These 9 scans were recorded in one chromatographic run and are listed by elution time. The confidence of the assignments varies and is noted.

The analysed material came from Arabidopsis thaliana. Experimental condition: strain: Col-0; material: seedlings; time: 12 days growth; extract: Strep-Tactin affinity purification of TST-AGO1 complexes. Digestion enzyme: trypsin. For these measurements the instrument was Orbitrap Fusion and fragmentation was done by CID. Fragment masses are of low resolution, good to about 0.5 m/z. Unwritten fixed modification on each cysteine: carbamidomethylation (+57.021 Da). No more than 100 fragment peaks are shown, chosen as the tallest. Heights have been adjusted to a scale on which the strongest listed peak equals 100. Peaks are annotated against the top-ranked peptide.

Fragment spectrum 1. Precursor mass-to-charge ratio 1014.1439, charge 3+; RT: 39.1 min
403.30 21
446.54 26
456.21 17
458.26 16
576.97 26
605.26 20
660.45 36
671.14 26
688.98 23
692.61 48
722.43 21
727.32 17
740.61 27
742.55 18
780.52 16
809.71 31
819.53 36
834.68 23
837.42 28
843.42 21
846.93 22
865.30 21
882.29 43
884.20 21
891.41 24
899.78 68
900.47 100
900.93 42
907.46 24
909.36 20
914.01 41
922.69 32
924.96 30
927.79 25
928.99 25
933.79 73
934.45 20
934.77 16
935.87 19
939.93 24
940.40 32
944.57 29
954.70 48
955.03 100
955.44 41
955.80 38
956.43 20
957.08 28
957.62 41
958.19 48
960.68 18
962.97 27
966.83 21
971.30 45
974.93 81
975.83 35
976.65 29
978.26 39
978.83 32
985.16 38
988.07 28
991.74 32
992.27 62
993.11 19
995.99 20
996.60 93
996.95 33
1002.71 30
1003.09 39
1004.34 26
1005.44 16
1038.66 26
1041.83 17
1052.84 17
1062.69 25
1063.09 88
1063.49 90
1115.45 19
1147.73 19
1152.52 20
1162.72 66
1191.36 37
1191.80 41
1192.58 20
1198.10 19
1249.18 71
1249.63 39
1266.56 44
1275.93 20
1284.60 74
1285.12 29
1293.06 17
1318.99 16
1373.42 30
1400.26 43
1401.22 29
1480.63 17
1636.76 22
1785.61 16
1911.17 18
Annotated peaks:
y4 456.21
y8 891.41
y18^2+ 955.03
y20^2+ 1062.69
y22^2+ 1162.72
y23^2+ 1191.36
y28^3+ 933.79
b8 660.45
b21^2+ 954.70
b27^2+ 1293.06
Rank 1: NGASGSAN[Deamidated]GTVSQPSAQGSFTELPSHNPSPR (0.35); else N[Deamidated]GASGSANGTVSQPSAQGSFTELPSHNPSPR (0.25); else NGASGSANGTVSQ[Deamidated]PSAQGSFTELPSHNPSPR (0.05); else NGASGSANGTVSQPSAQ[Deamidated]GSFTELPSHNPSPR (0.05)

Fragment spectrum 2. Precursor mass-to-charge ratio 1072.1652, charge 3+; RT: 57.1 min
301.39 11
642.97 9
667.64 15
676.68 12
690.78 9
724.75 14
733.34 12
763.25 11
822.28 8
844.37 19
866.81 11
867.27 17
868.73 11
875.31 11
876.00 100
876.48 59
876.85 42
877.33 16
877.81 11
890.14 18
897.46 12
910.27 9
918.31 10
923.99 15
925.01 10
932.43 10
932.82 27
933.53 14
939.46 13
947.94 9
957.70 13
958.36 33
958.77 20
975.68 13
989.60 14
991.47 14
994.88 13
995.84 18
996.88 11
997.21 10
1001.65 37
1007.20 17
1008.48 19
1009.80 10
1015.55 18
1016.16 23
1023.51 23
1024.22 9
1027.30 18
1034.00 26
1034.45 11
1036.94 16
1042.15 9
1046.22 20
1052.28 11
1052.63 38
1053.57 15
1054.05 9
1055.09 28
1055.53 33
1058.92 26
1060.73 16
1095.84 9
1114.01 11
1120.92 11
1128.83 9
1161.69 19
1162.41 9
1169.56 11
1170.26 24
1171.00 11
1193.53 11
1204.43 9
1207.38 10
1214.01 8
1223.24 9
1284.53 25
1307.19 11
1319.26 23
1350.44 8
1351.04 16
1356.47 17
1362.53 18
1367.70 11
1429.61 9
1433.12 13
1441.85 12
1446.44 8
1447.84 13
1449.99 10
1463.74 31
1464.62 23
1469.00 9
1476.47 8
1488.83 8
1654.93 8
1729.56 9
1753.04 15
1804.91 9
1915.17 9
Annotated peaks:
y9 1055.53
y10 1169.56
y11 1284.53
y11^2+ 642.97
y14 1654.93
y15^2+ 876.00
y16^2+ 932.82
y21^2+ 1171.00
y25^2+ 1362.53
b8 875.31
b13 1350.44
b14 1463.74
b19^2+ 1023.51
b26^2+ 1441.85
b9-H2O 958.36
b14 13C 1464.62
Rank 1: YQQAAQNATTDSALPELQN[Deamidated]NCNMFVASAR (0.60); else YQQAAQNATTDSALPELQNN[Deamidated]CNMFVASAR (0.10)

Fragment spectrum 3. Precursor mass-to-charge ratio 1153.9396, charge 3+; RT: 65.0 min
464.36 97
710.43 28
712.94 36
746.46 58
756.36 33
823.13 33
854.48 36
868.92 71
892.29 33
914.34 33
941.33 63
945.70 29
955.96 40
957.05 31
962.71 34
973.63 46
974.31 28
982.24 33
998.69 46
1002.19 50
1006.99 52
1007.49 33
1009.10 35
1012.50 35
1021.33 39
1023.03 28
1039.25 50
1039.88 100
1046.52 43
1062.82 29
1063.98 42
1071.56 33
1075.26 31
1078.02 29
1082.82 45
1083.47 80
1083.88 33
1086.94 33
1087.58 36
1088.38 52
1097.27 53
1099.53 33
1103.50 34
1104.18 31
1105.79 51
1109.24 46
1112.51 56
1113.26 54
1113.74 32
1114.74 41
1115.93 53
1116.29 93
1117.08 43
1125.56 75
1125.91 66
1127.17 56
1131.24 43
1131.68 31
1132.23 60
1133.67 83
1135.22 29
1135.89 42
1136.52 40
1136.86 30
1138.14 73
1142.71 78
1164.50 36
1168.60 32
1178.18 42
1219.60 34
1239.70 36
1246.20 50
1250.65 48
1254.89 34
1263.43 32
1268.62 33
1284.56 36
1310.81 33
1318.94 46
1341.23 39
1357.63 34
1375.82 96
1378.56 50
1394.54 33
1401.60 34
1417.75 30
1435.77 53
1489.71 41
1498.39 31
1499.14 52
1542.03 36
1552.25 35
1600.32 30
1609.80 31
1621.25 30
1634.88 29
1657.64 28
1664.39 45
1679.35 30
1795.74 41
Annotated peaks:
y4 464.36
y8 892.29
y9 1007.49
y10 1136.52
y11 1250.65
y12 1378.56
y29^2+ 1609.80
b7 710.43
b17^2+ 941.33
b24^2+ 1357.63
b27^2+ 1498.39
y29-H2O^2+ 1600.32
Rank 1: LKQGLGISPIVQQNQEFSIQNEDFPALPGYK at M+1 (0.60); else LKQGLGISPIVQQNQ[Deamidated]EFSIQNEDFPALPGYK (0.05); else LKQGLGISPIVQQN[Deamidated]QEFSIQNEDFPALPGYK (0.05); else LKQGLGISPIVQQ[Deamidated]NQEFSIQNEDFPALPGYK (0.05)

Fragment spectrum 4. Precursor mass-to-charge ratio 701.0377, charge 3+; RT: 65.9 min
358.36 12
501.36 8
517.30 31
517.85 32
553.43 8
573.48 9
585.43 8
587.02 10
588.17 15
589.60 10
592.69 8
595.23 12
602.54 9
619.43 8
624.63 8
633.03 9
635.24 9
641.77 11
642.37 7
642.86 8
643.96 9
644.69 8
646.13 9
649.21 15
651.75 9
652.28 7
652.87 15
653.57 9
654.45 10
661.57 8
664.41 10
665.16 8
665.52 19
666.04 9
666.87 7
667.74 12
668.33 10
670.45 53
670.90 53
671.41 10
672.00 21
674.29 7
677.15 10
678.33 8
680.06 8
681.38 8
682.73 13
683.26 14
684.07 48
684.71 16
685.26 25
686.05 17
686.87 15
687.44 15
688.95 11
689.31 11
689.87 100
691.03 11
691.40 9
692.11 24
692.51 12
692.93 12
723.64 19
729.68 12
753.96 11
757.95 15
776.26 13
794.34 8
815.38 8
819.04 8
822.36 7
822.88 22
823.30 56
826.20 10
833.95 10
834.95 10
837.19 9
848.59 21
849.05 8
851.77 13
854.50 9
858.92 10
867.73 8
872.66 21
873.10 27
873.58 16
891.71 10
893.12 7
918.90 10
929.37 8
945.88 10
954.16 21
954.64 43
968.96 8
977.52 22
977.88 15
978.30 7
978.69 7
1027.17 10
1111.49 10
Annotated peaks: no ion series assigned
Rank 1: no peptide assigned

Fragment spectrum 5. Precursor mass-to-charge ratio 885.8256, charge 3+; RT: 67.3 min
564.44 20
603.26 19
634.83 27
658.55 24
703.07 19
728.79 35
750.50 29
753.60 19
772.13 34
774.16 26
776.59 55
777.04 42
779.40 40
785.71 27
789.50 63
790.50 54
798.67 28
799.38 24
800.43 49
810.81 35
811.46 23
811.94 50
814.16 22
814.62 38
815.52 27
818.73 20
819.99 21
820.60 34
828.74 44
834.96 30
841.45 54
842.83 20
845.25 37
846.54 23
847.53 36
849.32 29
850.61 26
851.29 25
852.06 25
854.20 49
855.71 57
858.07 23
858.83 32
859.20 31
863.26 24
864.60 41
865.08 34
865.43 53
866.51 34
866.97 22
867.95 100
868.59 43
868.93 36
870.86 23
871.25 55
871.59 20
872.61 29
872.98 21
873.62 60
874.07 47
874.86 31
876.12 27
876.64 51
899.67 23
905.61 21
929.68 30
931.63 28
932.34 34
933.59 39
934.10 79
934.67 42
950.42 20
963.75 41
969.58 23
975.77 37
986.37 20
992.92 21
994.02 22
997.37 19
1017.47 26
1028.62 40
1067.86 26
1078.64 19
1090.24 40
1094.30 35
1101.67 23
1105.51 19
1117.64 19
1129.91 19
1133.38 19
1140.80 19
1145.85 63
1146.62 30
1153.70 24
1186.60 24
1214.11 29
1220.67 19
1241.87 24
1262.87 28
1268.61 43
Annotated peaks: no ion series assigned
Rank 1: unidentified

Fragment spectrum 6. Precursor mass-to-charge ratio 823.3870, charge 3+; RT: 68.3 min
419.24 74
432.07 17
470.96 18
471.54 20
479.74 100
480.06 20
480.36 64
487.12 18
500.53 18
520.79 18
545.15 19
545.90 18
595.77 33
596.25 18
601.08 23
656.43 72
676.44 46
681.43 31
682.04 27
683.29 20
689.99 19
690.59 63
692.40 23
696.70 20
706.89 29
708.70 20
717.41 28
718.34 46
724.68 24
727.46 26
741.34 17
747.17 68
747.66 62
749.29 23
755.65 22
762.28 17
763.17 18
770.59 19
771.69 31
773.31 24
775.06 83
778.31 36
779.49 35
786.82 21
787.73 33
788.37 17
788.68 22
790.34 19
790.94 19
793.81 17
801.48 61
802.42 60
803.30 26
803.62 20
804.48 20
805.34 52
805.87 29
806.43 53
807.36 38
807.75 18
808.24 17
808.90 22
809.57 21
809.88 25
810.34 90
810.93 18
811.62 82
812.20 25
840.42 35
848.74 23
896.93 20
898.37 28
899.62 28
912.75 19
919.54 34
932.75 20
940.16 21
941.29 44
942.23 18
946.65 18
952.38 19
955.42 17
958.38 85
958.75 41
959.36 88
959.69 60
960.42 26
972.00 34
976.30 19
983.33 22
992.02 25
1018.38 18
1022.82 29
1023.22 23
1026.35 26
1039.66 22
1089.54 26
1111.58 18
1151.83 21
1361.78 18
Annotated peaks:
y3 419.24
y5 676.44
y6 747.66
y8 958.38
y9 1089.54
y13^2+ 717.41
y14^2+ 790.94
b8 801.48
b14^2+ 690.59
b18^2+ 896.93
b14-H2O^2+ 681.43
Rank 1: SAAEEALQ[Deamidated]SFSGVTMPNAEQPFR (0.65)

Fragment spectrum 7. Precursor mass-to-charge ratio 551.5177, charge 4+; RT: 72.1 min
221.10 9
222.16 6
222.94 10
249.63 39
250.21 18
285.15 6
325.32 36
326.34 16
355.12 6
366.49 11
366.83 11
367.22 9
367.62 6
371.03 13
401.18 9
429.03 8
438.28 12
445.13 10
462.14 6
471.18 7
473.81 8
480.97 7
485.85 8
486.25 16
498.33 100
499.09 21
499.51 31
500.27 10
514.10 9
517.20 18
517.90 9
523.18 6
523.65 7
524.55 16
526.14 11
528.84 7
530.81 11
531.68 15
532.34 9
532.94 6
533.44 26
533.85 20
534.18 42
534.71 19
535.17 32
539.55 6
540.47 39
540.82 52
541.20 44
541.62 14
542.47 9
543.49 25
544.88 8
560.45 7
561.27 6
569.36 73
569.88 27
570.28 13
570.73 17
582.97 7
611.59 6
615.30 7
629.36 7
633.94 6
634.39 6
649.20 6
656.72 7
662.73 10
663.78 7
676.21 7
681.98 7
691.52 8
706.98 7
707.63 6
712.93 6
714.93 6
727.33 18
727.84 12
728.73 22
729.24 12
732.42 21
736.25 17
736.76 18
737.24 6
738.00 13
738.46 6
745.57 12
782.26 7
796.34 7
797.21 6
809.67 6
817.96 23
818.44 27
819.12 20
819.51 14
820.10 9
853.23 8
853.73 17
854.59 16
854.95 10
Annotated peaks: no ion series assigned
Rank 1: no confident match

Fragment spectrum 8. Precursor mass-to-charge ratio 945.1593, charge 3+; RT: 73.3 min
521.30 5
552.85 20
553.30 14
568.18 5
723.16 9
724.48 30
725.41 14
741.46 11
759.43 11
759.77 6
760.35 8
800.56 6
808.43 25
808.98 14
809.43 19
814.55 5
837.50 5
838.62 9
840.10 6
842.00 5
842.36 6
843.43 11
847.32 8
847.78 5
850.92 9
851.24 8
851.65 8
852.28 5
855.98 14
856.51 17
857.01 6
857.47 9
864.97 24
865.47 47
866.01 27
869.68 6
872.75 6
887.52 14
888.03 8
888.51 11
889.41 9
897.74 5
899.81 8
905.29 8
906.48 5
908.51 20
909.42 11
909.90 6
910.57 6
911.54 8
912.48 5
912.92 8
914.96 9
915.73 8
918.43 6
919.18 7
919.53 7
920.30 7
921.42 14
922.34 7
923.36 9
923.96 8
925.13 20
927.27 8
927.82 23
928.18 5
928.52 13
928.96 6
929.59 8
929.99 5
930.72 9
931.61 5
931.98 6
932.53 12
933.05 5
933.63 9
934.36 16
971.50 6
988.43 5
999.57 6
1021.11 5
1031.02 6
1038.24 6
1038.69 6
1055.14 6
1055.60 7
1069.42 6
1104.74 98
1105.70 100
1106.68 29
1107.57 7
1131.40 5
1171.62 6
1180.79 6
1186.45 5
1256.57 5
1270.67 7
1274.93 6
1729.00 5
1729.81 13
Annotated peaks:
y4 568.18
y6 724.48
y7 837.50
y8 908.51
y10 1104.74
y10^2+ 552.85
y12 1274.93
y18^2+ 923.36
y20^2+ 1038.24
y23^2+ 1180.79
b8 759.43
b9 887.52
b10 988.43
b15^2+ 723.16
b17^2+ 808.98
b18 1729.81
b18^2+ 865.47
b22^2+ 1055.60
b8-H2O 741.46
b10-NH3 971.50
b18-H2O^2+ 856.51
y6 13C 725.41
y8 13C 909.42
Rank 1: TTGLTDAVQTGTGQLN[Deamidated]GIPVALGVMDFR (0.30); else TTGLTDAVQTGTGQ[Deamidated]LNGIPVALGVMDFR (0.10)

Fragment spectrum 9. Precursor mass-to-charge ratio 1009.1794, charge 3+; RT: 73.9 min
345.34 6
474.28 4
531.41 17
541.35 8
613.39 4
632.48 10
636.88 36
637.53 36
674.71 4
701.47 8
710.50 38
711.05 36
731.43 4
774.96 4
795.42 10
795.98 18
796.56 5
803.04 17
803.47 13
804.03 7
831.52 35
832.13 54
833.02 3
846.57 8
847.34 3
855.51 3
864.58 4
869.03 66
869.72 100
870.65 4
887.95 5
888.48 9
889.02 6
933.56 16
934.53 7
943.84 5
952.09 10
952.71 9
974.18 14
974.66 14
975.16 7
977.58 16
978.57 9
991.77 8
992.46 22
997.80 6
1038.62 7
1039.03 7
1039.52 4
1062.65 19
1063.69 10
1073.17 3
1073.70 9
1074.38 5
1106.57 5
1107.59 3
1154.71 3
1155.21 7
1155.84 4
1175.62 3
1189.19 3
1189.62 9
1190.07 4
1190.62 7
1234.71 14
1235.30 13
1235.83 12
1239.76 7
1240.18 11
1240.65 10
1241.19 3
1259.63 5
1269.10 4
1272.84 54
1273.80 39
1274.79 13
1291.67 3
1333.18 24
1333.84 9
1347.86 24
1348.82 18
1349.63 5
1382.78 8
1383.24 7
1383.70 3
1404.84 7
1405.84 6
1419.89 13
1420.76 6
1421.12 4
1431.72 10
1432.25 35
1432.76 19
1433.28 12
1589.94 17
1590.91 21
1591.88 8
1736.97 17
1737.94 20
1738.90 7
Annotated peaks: no ion series assigned
Rank 1: no peptide assigned